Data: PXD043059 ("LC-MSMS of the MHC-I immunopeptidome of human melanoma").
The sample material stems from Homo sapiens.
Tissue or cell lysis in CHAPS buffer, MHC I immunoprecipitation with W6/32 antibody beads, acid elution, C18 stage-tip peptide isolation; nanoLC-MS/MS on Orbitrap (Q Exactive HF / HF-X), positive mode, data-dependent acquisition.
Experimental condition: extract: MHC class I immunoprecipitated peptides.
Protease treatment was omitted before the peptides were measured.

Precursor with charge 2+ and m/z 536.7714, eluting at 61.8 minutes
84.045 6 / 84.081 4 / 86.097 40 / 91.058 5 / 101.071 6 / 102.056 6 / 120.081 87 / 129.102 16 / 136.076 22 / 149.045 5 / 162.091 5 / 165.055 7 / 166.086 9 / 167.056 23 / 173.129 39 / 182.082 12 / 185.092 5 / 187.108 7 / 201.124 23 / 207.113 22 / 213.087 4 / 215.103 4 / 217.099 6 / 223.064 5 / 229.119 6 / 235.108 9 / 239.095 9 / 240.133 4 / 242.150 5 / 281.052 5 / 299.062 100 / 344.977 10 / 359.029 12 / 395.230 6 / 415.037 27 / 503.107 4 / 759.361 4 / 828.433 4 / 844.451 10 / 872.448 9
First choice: FSSDLQKTF [85%]; or none of these [15%]
Modified residues: none | Theoretical neutral mass: 1071.5237 Da | Error: +4.3 ppm | Intensity explained: 33% | Backbone bonds with an ion: 3 of 8 | Organism: Homo sapiens | Measured neutral mass: 1071.528 Da | Order not fixed by the main ion series: F1-S2, S3-Q6, K7-T8
Identified fragments:
166.086	y1
395.230	y3
235.108	b2
217.099	b2-H2O
207.113	a2
84.045	immonium Q-NH3
84.081	immonium K-NH3
86.097	immonium L/I
101.071	immonium Q
120.081	immonium F